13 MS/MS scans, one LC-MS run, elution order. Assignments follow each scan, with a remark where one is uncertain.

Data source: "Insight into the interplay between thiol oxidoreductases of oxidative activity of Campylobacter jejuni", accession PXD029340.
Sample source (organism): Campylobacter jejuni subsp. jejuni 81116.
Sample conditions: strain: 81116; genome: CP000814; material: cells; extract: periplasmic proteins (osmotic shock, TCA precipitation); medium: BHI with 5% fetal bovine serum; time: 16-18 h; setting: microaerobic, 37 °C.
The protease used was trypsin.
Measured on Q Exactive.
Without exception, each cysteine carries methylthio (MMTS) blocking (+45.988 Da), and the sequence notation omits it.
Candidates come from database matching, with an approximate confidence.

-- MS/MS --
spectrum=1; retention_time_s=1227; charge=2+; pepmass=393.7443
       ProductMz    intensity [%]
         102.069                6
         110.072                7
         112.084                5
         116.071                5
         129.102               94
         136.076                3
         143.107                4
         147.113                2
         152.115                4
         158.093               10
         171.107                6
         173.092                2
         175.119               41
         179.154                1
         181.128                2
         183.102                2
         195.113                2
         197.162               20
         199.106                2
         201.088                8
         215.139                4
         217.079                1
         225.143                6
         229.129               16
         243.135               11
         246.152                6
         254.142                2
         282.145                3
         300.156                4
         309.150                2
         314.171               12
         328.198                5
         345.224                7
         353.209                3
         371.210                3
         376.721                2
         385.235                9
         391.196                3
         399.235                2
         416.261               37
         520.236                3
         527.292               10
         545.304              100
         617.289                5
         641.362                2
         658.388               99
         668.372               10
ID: KLEAVAR
Reliability: confident, 99%
Not ruled out: none in contention
Source protein: Major outer membrane protein (porA, P80672)
Position in protein: 375-381
Taxon: Campylobacter jejuni
Neutral mass: 785.474 Da
Interpreted peaks: [(175.119, "y1"), (345.224, "y3"), (416.261, "y4"), (545.304, "y5"), (658.388, "y6"), (158.093, "y1-NH3"), (229.129, "y2-NH3"), (328.198, "y3-NH3"), (399.235, "y4-NH3"), (527.292, "y5-H2O"), (641.362, "y6-NH3"), (385.235, "precursor-NH3^2"), (173.092, "internal-EA-CO"), (201.088, "internal-EA"), (215.139, "internal-LE-CO"), (243.135, "internal-LE"), (282.145, "internal-EAV-H2O"), (300.156, "internal-EAV"), (314.171, "internal-LEA")]

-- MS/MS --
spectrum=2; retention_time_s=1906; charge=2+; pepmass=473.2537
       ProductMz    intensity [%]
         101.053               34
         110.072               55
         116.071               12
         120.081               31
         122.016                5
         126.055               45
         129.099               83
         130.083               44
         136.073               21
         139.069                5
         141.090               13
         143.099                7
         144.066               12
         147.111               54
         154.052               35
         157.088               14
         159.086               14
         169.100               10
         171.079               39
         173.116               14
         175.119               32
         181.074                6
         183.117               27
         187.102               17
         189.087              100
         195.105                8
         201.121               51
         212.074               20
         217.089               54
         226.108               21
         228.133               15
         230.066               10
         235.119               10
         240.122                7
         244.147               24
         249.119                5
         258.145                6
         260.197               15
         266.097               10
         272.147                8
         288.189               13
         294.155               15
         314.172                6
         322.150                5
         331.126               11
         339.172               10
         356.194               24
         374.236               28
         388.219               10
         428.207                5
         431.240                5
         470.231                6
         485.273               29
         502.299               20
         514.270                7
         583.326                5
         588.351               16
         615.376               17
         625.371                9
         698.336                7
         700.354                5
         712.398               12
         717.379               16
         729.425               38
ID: SENIQNLK
Reliability: fairly confident, 95%
Not ruled out: none in contention
Source protein: Glutamyl-tRNA(Gln) amidotransferase subunit A (gatA, A8FMB2)
Position in protein: 308-315
Taxon: Campylobacter jejuni
Neutral mass: 944.493 Da
Interpreted peaks: [(147.111, "y1"), (260.197, "y2"), (374.236, "y3"), (502.299, "y4"), (615.376, "y5"), (729.425, "y6"), (331.126, "b3"), (485.273, "y4-NH3"), (712.398, "y6-NH3"), (189.087, "a2"), (356.194, "internal-NIQ"), (470.231, "internal-NIQN")]

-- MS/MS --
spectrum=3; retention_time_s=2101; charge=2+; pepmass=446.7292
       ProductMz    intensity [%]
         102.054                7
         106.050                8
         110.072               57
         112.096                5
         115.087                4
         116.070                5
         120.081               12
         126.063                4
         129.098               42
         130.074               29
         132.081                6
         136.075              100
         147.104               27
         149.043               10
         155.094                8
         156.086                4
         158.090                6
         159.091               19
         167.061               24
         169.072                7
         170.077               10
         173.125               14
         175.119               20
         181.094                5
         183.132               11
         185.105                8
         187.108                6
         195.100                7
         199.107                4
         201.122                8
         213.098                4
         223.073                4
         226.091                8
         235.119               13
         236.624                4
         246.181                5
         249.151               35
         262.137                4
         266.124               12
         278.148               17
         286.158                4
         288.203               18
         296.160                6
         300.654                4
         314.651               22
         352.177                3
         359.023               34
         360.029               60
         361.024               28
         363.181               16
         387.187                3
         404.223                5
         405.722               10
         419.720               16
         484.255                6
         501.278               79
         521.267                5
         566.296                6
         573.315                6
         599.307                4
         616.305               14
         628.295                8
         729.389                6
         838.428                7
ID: YLDPTQR
Reliability: fairly confident, 90%
Not ruled out: none in contention
Source protein: Large ribosomal subunit assembly factor BipA (typA, A0A5Y6RUH6)
Position in protein: 588-594
Taxon: Campylobacter jejuni
Neutral mass: 891.444 Da
Interpreted peaks: [(175.119, "y1"), (404.223, "y3"), (501.278, "y4"), (616.305, "y5"), (729.389, "y6"), (158.090, "y1-NH3"), (484.255, "y4-NH3"), (136.075, "immonium Y")]

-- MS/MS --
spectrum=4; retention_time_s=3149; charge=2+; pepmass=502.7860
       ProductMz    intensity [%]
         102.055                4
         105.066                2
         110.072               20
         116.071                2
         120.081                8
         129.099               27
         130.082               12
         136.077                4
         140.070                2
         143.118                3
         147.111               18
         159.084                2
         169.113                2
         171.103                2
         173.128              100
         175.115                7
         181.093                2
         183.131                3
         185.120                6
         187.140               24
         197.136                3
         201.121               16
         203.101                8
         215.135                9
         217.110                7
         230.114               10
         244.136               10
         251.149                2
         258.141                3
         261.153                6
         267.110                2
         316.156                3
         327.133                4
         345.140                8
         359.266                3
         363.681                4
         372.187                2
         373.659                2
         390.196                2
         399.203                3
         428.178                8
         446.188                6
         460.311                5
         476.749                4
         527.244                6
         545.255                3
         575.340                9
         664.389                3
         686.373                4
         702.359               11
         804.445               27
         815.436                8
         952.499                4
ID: SITQDTVLK
Reliability: leaning, 75%
Not ruled out: none in contention
Neutral mass: 1003.557 Da
Interpreted peaks: [(147.111, "y1"), (359.266, "y3"), (460.311, "y4"), (575.340, "y5"), (804.445, "y7"), (201.121, "b2"), (545.255, "b5"), (686.373, "y6-NH3"), (527.244, "b5-H2O"), (173.128, "a2"), (230.114, "internal-TQ"), (345.140, "internal-TQD"), (446.188, "internal-TQDT")]

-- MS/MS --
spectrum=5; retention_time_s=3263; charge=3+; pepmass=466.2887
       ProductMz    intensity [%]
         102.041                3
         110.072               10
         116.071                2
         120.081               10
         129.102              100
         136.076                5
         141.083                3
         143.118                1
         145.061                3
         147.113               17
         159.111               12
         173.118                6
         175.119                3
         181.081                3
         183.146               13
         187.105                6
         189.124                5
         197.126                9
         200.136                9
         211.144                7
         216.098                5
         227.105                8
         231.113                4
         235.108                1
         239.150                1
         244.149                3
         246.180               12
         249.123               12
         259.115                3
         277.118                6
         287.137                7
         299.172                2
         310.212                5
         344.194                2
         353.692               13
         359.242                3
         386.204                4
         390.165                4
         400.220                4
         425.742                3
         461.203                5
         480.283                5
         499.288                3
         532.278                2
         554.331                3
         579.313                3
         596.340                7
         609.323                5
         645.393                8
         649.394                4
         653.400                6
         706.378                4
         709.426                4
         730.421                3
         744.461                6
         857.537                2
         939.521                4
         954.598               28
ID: VSGAKPIVTNAIVK
Reliability: confident, 99%
Not ruled out: none in contention
Neutral mass: 1395.844 Da
Interpreted peaks: [(147.113, "y1"), (246.180, "y2"), (645.393, "y6"), (744.461, "y7"), (857.537, "y8"), (954.598, "y9"), (649.394, "y13^2"), (187.105, "b2"), (653.400, "b7"), (129.102, "y1-H2O"), (159.111, "a2"), (216.098, "internal-SGA"), (287.137, "internal-TNA"), (299.172, "internal-NAI"), (310.212, "internal-PIV"), (344.194, "internal-SGAK"), (386.204, "internal-VTNA"), (400.220, "internal-TNAI"), (596.340, "internal-PIVTNA")]

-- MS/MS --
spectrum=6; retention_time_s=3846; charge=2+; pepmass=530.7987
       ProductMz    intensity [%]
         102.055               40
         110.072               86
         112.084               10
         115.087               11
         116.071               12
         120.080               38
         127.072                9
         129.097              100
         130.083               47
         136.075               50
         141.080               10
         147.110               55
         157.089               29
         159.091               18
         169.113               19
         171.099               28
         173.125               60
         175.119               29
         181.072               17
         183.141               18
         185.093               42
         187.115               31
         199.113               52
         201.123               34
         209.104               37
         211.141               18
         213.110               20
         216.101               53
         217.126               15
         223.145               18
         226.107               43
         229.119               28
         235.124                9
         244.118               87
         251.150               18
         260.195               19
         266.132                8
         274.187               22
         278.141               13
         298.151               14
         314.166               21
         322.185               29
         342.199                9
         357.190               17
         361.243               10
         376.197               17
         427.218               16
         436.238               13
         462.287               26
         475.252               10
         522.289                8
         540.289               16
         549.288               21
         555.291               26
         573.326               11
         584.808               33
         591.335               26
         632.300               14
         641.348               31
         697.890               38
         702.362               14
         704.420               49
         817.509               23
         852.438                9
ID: NEILETTIK
Reliability: fairly confident, 95%
Not ruled out: none in contention
Neutral mass: 1059.583 Da
Interpreted peaks: [(147.110, "y1"), (260.195, "y2"), (361.243, "y3"), (462.287, "y4"), (591.335, "y5"), (704.420, "y6"), (817.509, "y7"), (573.326, "y5-H2O"), (216.101, "a2"), (522.289, "precursor-NH3^2"), (102.055, "immonium E")]

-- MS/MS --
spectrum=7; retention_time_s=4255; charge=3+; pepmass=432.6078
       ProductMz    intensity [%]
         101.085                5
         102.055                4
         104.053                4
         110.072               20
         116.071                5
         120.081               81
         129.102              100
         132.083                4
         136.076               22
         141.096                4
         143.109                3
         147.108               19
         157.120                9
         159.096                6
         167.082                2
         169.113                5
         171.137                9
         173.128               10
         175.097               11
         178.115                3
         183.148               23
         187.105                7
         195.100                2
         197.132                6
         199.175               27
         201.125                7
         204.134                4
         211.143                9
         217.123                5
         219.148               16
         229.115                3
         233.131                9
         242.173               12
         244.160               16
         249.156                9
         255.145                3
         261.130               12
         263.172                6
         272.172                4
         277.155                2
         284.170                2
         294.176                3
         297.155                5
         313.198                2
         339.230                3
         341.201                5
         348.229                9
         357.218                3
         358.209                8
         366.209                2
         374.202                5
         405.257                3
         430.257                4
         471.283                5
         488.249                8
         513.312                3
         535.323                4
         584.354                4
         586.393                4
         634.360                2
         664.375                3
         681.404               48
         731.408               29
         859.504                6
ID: IIPLKPYINPK
Reliability: leaning, 80%
Not ruled out: none in contention
Neutral mass: 1294.802 Da
Interpreted peaks: [(358.209, "y3"), (634.360, "y5"), (731.408, "y6"), (366.209, "y6^2"), (859.504, "y7"), (430.257, "y7^2"), (535.323, "y9^2"), (357.218, "y9^3"), (129.102, "y1-H2O"), (136.076, "immonium Y")]

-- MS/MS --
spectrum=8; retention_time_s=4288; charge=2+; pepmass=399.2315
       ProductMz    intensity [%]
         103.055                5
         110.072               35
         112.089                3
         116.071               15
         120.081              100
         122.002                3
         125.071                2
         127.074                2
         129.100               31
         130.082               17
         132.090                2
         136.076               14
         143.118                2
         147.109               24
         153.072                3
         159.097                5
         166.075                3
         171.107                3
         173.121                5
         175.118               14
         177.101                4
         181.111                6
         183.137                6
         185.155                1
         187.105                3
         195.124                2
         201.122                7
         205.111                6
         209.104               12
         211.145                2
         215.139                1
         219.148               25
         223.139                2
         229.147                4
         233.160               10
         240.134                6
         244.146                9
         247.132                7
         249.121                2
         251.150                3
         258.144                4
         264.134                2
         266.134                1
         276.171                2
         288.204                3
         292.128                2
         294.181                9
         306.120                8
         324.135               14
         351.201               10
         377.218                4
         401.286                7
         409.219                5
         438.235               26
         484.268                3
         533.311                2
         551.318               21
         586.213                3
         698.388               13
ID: VFISGFK
Reliability: fairly confident, 95%
Not ruled out: none in contention
Neutral mass: 796.448 Da
Interpreted peaks: [(294.181, "y2"), (351.201, "y3"), (438.235, "y4"), (551.318, "y5"), (698.388, "y6"), (276.171, "y2-H2O"), (533.311, "y5-H2O"), (219.148, "a2"), (240.134, "internal-ISG-H2O"), (258.144, "internal-ISG"), (292.128, "internal-SGF"), (120.081, "immonium F")]

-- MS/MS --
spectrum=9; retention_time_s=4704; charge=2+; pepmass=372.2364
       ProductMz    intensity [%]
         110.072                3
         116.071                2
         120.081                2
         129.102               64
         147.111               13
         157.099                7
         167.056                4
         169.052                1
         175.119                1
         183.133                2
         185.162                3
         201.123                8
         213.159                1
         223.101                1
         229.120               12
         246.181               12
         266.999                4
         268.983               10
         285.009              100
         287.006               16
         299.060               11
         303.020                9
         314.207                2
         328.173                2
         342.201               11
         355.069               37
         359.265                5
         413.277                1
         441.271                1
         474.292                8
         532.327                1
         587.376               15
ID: GVLDIVK
Reliability: fairly confident, 90%
Not ruled out: none in contention
Source protein: Fructose-bisphosphate aldolase (fba, Q0PAS0)
Position in protein: 2-8
Taxon: Campylobacter jejuni
Neutral mass: 742.458 Da
Interpreted peaks: [(147.111, "y1"), (246.181, "y2"), (359.265, "y3"), (474.292, "y4"), (587.376, "y5"), (157.099, "b2"), (129.102, "a2"), (342.201, "internal-LDI"), (441.271, "internal-VLDI")]

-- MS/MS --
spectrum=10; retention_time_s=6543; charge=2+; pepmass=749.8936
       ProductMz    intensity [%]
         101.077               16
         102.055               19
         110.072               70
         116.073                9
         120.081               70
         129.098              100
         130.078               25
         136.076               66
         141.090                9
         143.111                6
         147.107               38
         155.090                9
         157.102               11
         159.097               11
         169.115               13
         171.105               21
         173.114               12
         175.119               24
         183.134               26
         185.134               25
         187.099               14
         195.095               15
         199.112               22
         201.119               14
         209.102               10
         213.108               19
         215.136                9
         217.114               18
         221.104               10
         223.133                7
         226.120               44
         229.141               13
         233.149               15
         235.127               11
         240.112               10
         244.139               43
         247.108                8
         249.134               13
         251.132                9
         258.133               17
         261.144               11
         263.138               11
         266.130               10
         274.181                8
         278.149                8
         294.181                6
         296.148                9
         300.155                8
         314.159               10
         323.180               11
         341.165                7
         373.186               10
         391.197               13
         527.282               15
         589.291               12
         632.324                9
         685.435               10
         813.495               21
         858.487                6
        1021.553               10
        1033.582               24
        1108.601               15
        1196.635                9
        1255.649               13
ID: DKFSYILEQVEK
Reliability: leaning, 80%
Not ruled out: none in contention
Neutral mass: 1497.773 Da
Interpreted peaks: [(632.324, "y5"), (858.487, "y7"), (1021.553, "y8"), (1108.601, "y9"), (1255.649, "y10"), (391.197, "b3"), (226.120, "b2-H2O"), (373.186, "b3-H2O"), (102.055, "immonium E"), (120.081, "immonium F"), (136.076, "immonium Y")]

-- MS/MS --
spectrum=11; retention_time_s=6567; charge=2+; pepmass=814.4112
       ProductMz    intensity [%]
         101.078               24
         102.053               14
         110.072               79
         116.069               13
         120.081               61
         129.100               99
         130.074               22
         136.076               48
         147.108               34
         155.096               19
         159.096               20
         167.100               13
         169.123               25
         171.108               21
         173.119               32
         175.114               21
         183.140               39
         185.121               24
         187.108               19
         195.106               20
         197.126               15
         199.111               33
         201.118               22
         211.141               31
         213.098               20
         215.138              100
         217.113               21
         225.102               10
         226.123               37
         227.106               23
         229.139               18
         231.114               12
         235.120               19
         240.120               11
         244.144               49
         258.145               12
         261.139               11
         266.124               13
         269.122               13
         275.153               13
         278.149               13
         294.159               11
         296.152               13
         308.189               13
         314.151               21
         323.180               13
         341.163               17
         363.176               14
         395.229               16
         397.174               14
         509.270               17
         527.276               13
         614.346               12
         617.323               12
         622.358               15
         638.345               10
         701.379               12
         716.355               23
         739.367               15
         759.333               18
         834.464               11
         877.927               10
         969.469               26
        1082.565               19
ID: KFMEFMLSPEIQK
Reliability: tentative, 55%
Not ruled out: none in contention
Neutral mass: 1626.808 Da
Interpreted peaks: [(614.346, "y5"), (701.379, "y6"), (258.145, "y2-NH3"), (120.081, "immonium F")]

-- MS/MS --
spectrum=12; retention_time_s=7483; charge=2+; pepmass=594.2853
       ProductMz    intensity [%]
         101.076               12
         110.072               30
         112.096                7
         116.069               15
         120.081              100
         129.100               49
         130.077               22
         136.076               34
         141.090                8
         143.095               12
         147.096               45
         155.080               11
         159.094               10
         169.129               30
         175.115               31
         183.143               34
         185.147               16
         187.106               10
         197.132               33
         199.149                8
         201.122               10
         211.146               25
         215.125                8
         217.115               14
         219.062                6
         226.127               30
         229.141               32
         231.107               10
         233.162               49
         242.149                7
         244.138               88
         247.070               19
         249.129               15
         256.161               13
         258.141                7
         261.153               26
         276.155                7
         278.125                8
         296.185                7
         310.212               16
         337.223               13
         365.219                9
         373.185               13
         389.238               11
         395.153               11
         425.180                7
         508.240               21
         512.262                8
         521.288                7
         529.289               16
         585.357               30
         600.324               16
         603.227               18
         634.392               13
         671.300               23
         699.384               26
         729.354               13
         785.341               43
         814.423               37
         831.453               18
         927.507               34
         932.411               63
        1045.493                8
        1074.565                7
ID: AAIFNYICAR
Reliability: tentative, 50%
Not ruled out: AALFNYICAR (tentative, 50%)
Leucine and isoleucine cannot be told apart here.
Neutral mass: 1186.556 Da
Interpreted peaks (first sequence): [(395.153, "y3"), (508.240, "y4"), (671.300, "y5"), (785.341, "y6"), (932.411, "y7"), (1045.493, "y8"), (425.180, "internal-FNY"), (120.081, "immonium F"), (136.076, "immonium Y")]

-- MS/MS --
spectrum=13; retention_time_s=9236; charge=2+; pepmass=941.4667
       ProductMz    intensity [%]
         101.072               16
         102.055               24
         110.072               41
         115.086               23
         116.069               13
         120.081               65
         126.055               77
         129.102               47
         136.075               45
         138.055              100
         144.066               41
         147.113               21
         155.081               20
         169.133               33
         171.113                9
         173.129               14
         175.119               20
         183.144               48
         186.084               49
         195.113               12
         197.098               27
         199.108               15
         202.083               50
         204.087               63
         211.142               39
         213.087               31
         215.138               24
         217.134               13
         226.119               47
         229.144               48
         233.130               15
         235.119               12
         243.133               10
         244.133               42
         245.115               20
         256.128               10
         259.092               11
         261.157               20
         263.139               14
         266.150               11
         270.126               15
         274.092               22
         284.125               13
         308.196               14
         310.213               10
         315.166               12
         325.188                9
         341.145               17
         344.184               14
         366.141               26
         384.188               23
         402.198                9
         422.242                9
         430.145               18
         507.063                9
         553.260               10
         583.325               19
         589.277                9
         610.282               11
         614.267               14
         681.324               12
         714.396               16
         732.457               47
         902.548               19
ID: SNISLIEAMIEAGYENK
Reliability: fairly confident, 90%
Not ruled out: none in contention
Neutral mass: 1880.919 Da
Interpreted peaks: [(147.113, "y1"), (261.157, "y2"), (553.260, "y4"), (610.282, "y5"), (681.324, "y6"), (202.083, "b2"), (315.166, "b3"), (402.198, "b4"), (129.102, "y1-H2O"), (384.188, "b4-H2O"), (102.055, "immonium E"), (136.075, "immonium Y")]